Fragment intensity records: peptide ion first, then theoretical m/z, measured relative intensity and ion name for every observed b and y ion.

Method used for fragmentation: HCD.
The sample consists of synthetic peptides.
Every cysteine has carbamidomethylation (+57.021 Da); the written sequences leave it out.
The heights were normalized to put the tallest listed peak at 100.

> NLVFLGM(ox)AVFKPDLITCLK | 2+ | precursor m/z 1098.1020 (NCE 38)
147.113 9 y1
228.134 82 b2
260.197 11 y2
327.203 100 b3
420.228 21 y3
474.271 14 b4
521.275 30 y4
634.359 14 y5
747.443 21 y6
959.523 69 y8
1087.618 19 y9
1234.686 21 y10
1333.734 10 b12
1333.755 10 y11
1404.792 13 y12

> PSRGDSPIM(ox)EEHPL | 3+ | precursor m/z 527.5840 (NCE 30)
132.102 4 y1
185.092 4 b2
229.155 45 y2
257.124 21 b5++
300.640 15 b6++
349.167 100 b7++
366.214 9 y3
386.171 6 y6++
398.215 3 b4
405.709 20 b8++
442.713 3 y7++
479.227 6 b9++
495.256 10 y4
513.242 14 b5
543.748 3 b10++
600.274 37 b6
608.269 7 b11++
624.299 19 y5
676.799 9 b12++
771.334 77 y6
810.410 23 b8
884.418 12 y7
957.446 4 b9
1215.531 3 b11

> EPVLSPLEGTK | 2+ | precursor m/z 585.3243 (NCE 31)
147.113 25 y1
227.103 15 b2
248.160 3 y2
305.182 11 y3
322.684 13 y6++
326.171 11 b3
434.225 9 y4
439.255 3 b4
520.803 6 y10++
526.287 4 b5
547.309 5 y5
644.361 93 y6
731.393 100 y7
844.477 39 y8
943.546 19 y9

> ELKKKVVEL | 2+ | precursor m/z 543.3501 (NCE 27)
132.102 10 y1
243.134 86 b2
261.145 21 y2
360.213 8 y3
371.229 3 b3
413.281 17 b7++
422.287 38 y7++
459.281 2 y4
477.803 100 b8++
478.829 51 y8++
499.324 4 b4
587.376 18 y5
627.419 6 b5
715.471 37 y6
726.487 15 b6
825.556 35 b7
843.566 30 y7
954.598 10 b8

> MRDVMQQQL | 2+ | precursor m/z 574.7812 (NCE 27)
132.102 30 y1
260.160 21 y2
288.149 6 b2
381.175 31 b6++
445.205 30 b7++
502.244 30 b4
509.234 12 b8++
633.285 90 b5
761.343 100 b6
861.413 11 y7
889.402 81 b7
1017.460 17 b8

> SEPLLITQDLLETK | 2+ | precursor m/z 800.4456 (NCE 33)
147.113 49 y1
217.082 30 b2
248.160 29 y2
314.135 29 b3
377.203 14 y3
423.732 28 y7++
427.219 26 b4
490.287 20 y4
540.303 37 b5
603.371 15 y5
692.408 53 y12++
718.398 21 y6
846.457 36 y7
947.504 100 y8
1060.589 87 y9
1173.672 74 y10
1286.757 20 y11
1383.809 18 y12

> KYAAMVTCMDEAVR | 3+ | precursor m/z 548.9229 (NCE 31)
175.119 22 y1
274.187 7 y2
283.144 2 b5++
292.166 2 b2
295.151 1 y5++
332.678 3 b6++
345.224 22 y3
360.671 2 y6++
363.203 4 b3
383.202 9 b7++
434.240 15 b4
440.686 14 y7++
463.217 2 b8++
474.267 40 y4
491.210 8 y8++
565.280 58 b5
589.294 100 y5
664.349 47 b6
677.302 1 y12++
720.334 84 y6
765.396 14 b7
880.365 49 y7
925.427 14 b8
981.413 24 y8
1056.468 1 b9
1080.481 1 y9
1171.495 1 b10

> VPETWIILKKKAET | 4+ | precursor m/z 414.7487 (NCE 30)
120.066 15 y1
197.128 9 b2
249.108 1 y2
310.871 2 y8+++
320.145 1 y3
326.171 5 b3
352.719 13 y6++
409.261 43 y7++
427.219 13 b4
448.240 12 y4
465.803 100 y8++
519.640 41 y13+++
522.345 55 y9++
576.335 28 y5
613.298 12 b5
615.384 7 y10++
665.908 19 y11++
704.430 32 y6
704.440 32 b12++
730.430 14 y12++
817.514 25 y7
930.598 8 y8
1043.682 3 y9

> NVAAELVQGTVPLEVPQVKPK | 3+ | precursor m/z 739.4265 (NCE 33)
147.113 5 y1
214.119 67 b2
244.166 20 y2
285.156 38 b3
348.724 4 y6++
356.193 10 b4
372.261 10 y3
471.329 3 y4
485.235 10 b5
567.848 31 y10++
598.320 12 b6
617.382 3 y11++
696.440 63 y6
760.446 8 y14++
795.509 16 y7
809.980 5 y15++
825.446 2 b8
882.468 2 b9
924.551 12 y8
931.043 2 y17++
1002.080 5 y19++
1037.635 4 y9
1134.688 100 y10
1233.757 8 y11
1334.804 5 y12
1391.826 14 y13
1519.884 6 y14

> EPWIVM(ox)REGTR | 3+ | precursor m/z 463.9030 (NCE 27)
175.119 1 y1
227.103 1 b2
309.670 5 y5++
333.188 2 y3
383.187 29 y6++
432.721 100 y7++
462.231 1 y4
489.263 54 y8++
582.303 65 y9++
630.830 1 y10++

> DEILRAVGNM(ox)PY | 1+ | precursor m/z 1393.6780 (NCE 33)
245.077 40 b2
279.134 76 y2
358.161 100 b3
426.169 20 y3
471.245 36 b4
627.346 99 b5
698.383 33 b6
797.452 29 b7
854.473 27 b8
968.516 68 b9
1115.551 16 b10
1149.609 23 y10
1278.651 43 y11

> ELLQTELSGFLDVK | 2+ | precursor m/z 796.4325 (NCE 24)
147.113 17 y1
243.134 57 b2
246.181 23 y2
356.218 21 b3
361.208 22 y3
474.292 13 y4
484.277 13 b4
585.324 10 b5
618.827 18 y11++
621.361 5 y5
675.369 27 y12++
678.382 46 y6
714.367 11 b6
765.414 69 y7
827.451 12 b7
878.498 51 y8
914.483 7 b8
1007.541 44 y9
1108.589 100 y10
1118.573 2 b10
1231.657 2 b11
1236.647 41 y11
1346.684 3 b12
1349.731 16 y12
1445.752 3 b13

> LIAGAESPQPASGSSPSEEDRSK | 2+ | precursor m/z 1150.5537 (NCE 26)
227.175 12 b2
298.213 12 b3
390.246 22 y3
426.271 12 b5
505.273 12 y4
555.314 21 b6
634.315 15 y5
642.346 29 b7
829.884 35 y16++
867.457 33 b9
873.400 65 y17++
937.922 26 y18++
947.443 36 y8
973.440 15 y19++
1001.951 33 y20++
1034.475 23 y9
1035.547 11 b11
1037.470 100 y21++
1077.501 11 b22++
1178.528 13 y11
1265.560 22 y12
1353.664 14 b15
1433.650 83 y14
1658.762 75 y16
1745.794 35 y17